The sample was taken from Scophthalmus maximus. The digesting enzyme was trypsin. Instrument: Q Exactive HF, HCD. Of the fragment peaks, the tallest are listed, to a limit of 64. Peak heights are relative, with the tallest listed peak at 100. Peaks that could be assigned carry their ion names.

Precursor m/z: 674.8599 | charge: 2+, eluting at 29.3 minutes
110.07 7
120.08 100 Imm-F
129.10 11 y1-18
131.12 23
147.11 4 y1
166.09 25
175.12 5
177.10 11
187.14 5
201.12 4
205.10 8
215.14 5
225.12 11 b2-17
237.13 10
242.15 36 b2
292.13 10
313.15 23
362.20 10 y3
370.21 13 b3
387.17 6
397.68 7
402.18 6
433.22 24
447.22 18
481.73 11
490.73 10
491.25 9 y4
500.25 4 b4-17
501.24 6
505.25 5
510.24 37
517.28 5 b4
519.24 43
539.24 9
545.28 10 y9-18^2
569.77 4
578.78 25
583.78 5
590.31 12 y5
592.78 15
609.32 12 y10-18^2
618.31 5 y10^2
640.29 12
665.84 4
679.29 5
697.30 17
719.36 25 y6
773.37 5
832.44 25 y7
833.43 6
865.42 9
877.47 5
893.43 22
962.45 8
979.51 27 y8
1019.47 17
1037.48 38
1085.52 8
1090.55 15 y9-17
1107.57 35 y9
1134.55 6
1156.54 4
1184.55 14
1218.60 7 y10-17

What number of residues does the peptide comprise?
Peptide length = 11 residues.

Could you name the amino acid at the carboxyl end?
Lysine (K).

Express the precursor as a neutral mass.
1347.705 Da, calculated as (m/z − 1.00728) × 2.

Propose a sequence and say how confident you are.
LQQFIEVESQK (confidence 99%)

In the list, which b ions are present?
b2, b3 and b4.

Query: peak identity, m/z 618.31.
Peak at m/z 618.31, assigned y10^2: the last 10 residues (QQFIEVESQK), charge 2+.

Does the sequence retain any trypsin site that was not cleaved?
Missed cleavages: none.

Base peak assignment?
The signal at m/z 120.08 is annotated Imm-F: the immonium ion of phenylalanine.